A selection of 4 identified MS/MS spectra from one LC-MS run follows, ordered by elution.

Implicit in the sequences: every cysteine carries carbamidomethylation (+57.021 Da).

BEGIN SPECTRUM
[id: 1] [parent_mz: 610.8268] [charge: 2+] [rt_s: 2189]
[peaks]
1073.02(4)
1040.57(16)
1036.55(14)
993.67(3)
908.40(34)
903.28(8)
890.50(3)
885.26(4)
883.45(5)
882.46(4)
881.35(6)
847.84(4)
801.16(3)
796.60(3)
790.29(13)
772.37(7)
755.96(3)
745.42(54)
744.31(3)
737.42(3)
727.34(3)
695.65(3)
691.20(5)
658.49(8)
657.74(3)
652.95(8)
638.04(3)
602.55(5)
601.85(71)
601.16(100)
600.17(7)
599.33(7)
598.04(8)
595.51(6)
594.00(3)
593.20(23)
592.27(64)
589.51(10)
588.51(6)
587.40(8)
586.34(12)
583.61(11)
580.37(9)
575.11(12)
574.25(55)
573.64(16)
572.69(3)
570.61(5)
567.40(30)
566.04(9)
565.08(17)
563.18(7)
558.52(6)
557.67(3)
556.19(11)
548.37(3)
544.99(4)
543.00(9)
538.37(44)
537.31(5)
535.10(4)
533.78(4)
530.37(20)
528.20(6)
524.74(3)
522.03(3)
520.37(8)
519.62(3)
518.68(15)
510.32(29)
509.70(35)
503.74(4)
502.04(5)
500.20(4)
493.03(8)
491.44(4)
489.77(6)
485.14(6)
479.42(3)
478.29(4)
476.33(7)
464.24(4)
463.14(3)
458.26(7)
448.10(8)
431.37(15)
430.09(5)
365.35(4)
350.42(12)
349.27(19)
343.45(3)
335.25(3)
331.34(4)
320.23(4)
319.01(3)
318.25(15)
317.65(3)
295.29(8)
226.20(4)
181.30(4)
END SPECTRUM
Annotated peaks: 181.30: y1; 295.29: b3-H2O; 318.25: y2; 431.37: y3; 448.10: a4; 458.26: b4-H2O; 476.33: b4; 518.68: y8^2; 530.37: y4; 563.18: b5; 567.40: y9^2; 601.85: p-H2O^2; 658.49: y5; 691.20: b6; 727.34: y6-H2O; 745.42: y6; 772.37: b7-H2O; 790.29: b7; 890.50: y7-H2O; 903.28: b8; 908.40: y7; 1036.55: y8; 1040.57: b9
Candidate: SPQYSQVIHR[+6.0201], probability 0.99
Formula: C47[13C]6H83N17O16
Precursor mass error: -1.2 ppm
Neutral mass: 1219.639 Da

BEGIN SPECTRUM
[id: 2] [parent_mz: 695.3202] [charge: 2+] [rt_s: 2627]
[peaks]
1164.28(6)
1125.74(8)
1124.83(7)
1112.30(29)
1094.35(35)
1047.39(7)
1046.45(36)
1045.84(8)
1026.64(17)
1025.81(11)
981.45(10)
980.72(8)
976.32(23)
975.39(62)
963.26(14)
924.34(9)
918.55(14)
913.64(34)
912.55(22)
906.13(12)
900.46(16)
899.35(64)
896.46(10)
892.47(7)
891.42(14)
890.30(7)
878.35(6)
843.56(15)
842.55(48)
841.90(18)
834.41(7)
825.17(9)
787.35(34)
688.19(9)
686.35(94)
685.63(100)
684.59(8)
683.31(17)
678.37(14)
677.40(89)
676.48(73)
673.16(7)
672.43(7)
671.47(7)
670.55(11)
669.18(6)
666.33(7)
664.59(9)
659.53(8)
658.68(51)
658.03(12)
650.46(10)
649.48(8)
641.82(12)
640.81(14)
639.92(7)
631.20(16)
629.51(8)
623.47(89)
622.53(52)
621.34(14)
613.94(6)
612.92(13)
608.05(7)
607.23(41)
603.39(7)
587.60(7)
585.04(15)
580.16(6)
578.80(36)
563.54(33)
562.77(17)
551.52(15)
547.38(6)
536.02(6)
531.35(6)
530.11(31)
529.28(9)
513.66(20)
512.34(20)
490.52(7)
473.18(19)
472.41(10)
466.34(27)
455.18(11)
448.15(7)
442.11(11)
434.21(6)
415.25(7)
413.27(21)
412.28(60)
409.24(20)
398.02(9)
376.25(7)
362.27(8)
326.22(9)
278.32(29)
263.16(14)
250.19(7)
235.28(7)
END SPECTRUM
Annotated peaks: 409.24: y3; 415.25: b5; 448.15: y4-H2O; 455.18: b6-NH3; 466.34: y4; 787.35: y7; 924.34: b10; 975.39: y9; 976.32: y9+i; 981.45: b11; 1046.45: y10; 1047.39: y10+i; 1112.30: b12
Candidate: GASQAGMTGYGMPR[+6.0201], probability 0.99
Formula: C50[13C]6H90N18O19S2
Precursor mass error: -1.0 ppm
Neutral mass: 1388.626 Da

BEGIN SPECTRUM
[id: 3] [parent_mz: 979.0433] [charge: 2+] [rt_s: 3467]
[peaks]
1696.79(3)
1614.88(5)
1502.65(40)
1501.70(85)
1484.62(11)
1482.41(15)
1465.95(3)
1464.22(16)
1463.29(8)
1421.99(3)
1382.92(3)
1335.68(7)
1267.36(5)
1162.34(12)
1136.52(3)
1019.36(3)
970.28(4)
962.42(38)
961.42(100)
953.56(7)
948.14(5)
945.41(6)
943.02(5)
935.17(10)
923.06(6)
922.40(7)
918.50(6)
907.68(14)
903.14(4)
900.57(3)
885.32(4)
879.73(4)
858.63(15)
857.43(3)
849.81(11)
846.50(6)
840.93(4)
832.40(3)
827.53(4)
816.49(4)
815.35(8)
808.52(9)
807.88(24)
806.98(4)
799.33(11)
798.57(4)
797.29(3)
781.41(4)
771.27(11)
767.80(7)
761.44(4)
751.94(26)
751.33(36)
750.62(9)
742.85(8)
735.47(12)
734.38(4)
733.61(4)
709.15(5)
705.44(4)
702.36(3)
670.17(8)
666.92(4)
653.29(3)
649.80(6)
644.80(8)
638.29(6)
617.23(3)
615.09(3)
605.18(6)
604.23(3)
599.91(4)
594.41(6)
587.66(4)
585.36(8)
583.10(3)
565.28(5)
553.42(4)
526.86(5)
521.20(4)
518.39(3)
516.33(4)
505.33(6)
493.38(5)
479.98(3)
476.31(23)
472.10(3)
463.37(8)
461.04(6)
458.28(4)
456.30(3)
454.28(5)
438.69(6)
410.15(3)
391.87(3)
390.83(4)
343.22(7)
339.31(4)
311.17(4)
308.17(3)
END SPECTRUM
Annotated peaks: 343.22: b3; 456.30: b4; 458.28: y4-H2O; 476.31: y4; 553.42: b5; 604.23: y5; 705.44: y6; 751.33: y13^2; 807.88: y14^2; 815.35: y7-H2O; 858.63: y15^2; 1019.36: b9-H2O; 1162.34: y10; 1335.68: b12-H2O; 1484.62: y13-NH3; 1501.70: y13; 1502.65: y13+i; 1614.88: y14
Candidate: IQTLPNQNQSQTQPLLK[+6.0201], probability 0.99
Formula: C78[13C]6H143N25O28
Precursor mass error: -0.8 ppm
Source protein: Cell division cycle and apoptosis regulator protein 1 (Ccar1, Q8CH18)
Location: 202-218
Neutral mass: 1956.072 Da

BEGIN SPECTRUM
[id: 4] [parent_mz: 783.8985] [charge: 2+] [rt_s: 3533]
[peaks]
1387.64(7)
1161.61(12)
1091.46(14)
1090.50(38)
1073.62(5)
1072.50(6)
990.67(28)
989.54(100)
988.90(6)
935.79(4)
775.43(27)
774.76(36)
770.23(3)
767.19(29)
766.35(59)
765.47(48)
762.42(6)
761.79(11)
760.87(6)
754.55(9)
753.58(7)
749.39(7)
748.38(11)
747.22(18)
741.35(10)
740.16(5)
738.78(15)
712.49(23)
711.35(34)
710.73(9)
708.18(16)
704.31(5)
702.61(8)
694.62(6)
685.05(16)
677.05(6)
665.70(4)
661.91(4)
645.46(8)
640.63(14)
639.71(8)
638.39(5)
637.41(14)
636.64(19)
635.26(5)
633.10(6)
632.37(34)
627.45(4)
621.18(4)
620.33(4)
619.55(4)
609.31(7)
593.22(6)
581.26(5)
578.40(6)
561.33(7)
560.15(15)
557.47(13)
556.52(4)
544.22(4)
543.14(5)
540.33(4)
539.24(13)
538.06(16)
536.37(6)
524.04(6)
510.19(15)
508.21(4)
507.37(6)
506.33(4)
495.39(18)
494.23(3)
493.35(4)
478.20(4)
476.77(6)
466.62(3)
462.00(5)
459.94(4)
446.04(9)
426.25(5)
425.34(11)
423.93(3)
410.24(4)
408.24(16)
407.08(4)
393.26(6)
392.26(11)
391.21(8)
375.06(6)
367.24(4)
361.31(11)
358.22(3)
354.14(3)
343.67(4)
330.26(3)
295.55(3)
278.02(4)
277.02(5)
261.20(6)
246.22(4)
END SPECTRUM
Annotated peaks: 261.20: b2-NH3; 367.24: y2; 478.20: y3-NH3; 495.39: y3 or y7^2; 560.15: b5-H2O; 578.40: b5; 632.37: y4; 702.61: y11^2; 762.42: y5-NH3; 774.76: p-H2O^2; 989.54: y7; 990.67: y7+i; 1090.50: y8; 1091.46: y8+i; 1161.61: y9
Candidate: YNQATPIFHQWR[+6.0201], probability 0.99
Formula: C67[13C]6H101N21O18
Precursor mass error: -0.7 ppm
Source protein: Vasodilator-stimulated phosphoprotein (Vasp, P70460)
Location: 72-83
Neutral mass: 1565.782 Da

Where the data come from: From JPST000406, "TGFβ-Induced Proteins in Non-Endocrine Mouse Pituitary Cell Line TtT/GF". Sample origin: Mus musculus. Recorded for this sample: strain: TtT/GF; material: cultured cells; silac mix: vehicle (light) and SB431542 TGFβ receptor I inhibitor (heavy); fraction: fraction 21. Enzyme: trypsin. The instrument was LTQ Orbitrap. Fragment m/z values are accurate only to about 0.5.